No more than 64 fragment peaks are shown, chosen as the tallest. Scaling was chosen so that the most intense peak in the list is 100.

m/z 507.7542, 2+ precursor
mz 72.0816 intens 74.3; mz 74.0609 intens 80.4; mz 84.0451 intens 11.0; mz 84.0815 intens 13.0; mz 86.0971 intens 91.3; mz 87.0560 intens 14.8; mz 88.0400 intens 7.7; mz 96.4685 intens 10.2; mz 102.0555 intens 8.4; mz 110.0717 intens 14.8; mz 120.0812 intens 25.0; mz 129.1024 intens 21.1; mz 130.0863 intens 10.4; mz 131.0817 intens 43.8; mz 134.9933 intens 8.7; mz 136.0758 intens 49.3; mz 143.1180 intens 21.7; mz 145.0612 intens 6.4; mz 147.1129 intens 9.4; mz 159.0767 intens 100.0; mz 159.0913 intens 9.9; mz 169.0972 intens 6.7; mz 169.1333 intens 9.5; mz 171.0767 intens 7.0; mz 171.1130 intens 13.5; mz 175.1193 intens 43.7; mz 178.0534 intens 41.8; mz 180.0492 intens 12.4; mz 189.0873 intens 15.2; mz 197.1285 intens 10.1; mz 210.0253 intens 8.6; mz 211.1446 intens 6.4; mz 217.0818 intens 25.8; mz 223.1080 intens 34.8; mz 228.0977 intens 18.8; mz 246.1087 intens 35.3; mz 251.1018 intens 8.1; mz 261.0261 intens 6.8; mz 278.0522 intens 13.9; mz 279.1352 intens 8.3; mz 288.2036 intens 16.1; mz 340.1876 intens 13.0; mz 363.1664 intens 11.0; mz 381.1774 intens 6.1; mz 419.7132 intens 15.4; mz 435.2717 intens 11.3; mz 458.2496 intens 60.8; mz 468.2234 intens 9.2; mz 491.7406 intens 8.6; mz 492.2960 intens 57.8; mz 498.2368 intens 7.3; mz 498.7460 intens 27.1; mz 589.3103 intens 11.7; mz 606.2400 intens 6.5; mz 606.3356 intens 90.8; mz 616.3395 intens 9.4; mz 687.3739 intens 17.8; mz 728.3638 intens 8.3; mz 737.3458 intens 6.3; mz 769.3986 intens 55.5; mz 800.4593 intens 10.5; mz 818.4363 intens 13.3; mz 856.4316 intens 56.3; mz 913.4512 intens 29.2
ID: TGSYNGFLR, very strong
PTMs: none
Calculated mass: 1013.4930 Da
Backbone bonds with an ion: 8 of 8
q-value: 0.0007
Taxon: Pristionchus pacificus
Order not fixed by the main ion series: none
Ions assigned: a1+ 74.06; immonium L/I 86.10; immonium N 87.06; immonium F 120.08; a2+ 131.08; immonium Y 136.08; int(GS) 145.06; b2+ 159.08; y1+ 175.12; int(SY-CO) 223.11; b3-H2O+ 228.10; b3+ 246.11; int(SY) 251.10; y2+ 288.20; y7-H2O++ 419.71; y3+ 435.27; y4+ 492.30; precursor-H2O++ 498.75; y5-NH3+ 589.31; y5+ 606.34; y6+ 769.40; y7+ 856.43; y8+ 913.45

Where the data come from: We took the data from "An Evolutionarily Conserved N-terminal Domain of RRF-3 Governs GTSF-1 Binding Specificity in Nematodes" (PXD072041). Organisms in this study: Caenorhabditis briggsae and Pristionchus pacificus. Conditions of this sample: material: whole animals (gravid adults); genotype: wild type; treatment: IgG control (rabbit IgG); time: adult; extract: immunoprecipitation. Protein cleavage by trypsin. Which instrument and fragmentation? Q Exactive Plus and HCD.